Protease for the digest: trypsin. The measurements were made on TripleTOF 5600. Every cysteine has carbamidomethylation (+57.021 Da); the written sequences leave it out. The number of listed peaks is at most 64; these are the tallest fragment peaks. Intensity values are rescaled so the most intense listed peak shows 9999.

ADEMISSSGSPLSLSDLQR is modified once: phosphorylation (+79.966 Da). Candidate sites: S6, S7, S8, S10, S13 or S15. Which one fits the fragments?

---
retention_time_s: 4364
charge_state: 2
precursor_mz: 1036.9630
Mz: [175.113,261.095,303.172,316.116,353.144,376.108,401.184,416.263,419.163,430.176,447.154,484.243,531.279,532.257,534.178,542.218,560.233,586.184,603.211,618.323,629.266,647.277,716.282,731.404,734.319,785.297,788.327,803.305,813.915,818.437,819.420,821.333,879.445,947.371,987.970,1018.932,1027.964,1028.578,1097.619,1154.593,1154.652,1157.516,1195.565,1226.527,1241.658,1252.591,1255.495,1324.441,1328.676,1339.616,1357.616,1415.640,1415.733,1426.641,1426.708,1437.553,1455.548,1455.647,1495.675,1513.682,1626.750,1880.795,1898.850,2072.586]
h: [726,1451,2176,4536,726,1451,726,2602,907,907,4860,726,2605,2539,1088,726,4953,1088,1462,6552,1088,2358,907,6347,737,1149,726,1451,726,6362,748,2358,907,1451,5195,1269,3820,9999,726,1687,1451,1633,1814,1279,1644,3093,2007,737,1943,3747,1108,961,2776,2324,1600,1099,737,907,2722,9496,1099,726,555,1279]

The peptide is ADEMISSSGS(ph)PLSLSDLQR; the site is S10. Fits S10, not S8: b8 at 821.333, y10 at 1195.565 and y11 at 1252.591. Take b8 at 821.333, y11 at 1252.591 and y12 at 1339.616: this evidence fits S10 and not S7. The site that agrees with y7 at 818.437, y9 at 1028.578 and b12 at 1255.495 is S10 and not S13.

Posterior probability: 99%
Fragment ions: 303.17 -> y2 | 316.12 -> b3 | 416.26 -> y3 | 447.15 -> b4 | 531.28 -> y4 | 542.22 -> b5-H2O | 560.23 -> b5 | 618.32 -> y5 | 629.27 -> b6-H2O | 647.28 -> b6 | 716.28 -> b7-H2O | 731.40 -> y6 | 818.44 -> y7 | 821.33 -> b8 | 947.37 -> b10-H3PO4 | 987.97 -> precursor-H3PO4 2+ | 1027.96 -> precursor-H2O 2+ | 1028.58 -> y9 | 1157.52 -> b12-H3PO4 | 1195.57 -> y10 | 1241.66 -> y12-H3PO4 | 1252.59 -> y11 | 1255.50 -> b12 | 1328.68 -> y13-H3PO4 | 1339.62 -> y12 | 1357.62 -> b14-H3PO4 | 1415.73 -> y14-H3PO4 | 1426.64 -> y13 | 1495.68 -> y14-H2O | 1513.68 -> y14 | 1626.75 -> y15 | 1880.80 -> b18-H2O